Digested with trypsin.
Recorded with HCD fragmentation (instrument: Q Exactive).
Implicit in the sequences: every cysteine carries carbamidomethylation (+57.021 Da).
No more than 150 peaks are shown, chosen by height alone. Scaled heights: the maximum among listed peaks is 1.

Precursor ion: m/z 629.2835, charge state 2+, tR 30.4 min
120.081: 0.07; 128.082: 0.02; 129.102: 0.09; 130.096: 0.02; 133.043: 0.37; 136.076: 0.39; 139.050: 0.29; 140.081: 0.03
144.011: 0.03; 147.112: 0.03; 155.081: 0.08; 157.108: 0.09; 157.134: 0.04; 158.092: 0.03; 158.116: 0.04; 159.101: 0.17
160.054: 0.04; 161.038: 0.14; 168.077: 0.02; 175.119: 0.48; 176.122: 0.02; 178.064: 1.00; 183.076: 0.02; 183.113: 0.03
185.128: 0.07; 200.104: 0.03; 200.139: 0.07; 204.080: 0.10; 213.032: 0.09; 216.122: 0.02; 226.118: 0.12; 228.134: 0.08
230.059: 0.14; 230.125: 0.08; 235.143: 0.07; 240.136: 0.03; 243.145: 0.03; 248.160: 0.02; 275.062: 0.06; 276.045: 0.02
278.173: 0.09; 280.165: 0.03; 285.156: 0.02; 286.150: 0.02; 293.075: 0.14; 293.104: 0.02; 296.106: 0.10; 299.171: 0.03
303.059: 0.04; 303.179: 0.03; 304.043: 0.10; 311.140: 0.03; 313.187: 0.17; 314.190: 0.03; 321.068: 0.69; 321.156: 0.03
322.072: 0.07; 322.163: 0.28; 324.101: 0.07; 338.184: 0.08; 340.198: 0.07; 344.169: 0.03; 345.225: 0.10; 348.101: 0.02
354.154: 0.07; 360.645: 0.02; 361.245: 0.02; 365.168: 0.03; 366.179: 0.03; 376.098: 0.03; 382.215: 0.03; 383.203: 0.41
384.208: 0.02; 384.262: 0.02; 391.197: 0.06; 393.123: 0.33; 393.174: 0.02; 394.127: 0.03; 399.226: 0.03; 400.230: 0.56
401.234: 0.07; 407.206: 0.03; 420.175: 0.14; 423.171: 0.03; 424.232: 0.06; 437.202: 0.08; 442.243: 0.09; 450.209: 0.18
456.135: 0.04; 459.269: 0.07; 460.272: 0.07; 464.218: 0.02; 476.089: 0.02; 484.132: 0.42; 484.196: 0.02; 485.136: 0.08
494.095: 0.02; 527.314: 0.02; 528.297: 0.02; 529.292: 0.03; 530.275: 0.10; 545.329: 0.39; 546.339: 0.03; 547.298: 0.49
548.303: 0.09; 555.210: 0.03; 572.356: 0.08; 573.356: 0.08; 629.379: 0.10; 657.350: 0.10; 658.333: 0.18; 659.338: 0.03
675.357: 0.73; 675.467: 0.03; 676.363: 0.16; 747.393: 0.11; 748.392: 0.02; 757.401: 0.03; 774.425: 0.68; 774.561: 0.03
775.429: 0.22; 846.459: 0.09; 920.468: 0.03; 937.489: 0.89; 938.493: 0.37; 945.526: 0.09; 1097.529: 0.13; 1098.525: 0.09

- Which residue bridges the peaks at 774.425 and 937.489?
  Measured gap 163.064 versus residue mass 163.063: a match to tyrosine (Y).

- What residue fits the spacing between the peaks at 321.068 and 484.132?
  Observed difference: 163.064. Matching residue: tyrosine (Y). Residue mass: 163.063.

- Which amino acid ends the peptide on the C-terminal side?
  Arginine (R)

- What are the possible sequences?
  CCYVQFPQR
Probability: 90%
Alternative assignments: nothing close

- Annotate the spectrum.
  120.081  imm F
133.043  a1
136.076  imm Y
157.108  y1-H2O
158.092  y1-NH3
175.119  y1
176.122  y1 isotope
200.139  internal VQ-CO
226.118  internal PQ
228.134  internal VQ
286.150  y2-NH3
293.075  a2
296.106  internal CY-CO
303.059  b2-H2O
303.179  y2
321.068  b2
322.072  b2 isotope
324.101  internal CY
338.184  y5 2+
383.203  y3-NH3
384.208  y3-NH3 isotope
391.197  internal YVQ
400.230  y3
401.234  y3 isotope
423.171  internal CYV
456.135  a3
484.132  b3
485.136  b3 isotope
530.275  y4-NH3
547.298  y4
548.303  y4 isotope
658.333  y5-NH3
659.338  y5-NH3 isotope
675.357  y5
676.363  y5 isotope
757.401  y6-NH3
774.425  y6
775.429  y6 isotope
920.468  y7-NH3
937.489  y7
938.493  y7 isotope
1097.529  y8
1098.525  y8 isotope

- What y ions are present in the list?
  y1, y2, y3, y4, y5, y6, y7 and y8.

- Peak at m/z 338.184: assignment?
  The ion observed at m/z 338.184 is y5 2+. It represents the last 5 residues (QFPQR), charge 2+.

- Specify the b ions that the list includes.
  b2 and b3.

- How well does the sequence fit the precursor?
  The deviation from the calculated m/z of 629.2788 is +7.5 ppm.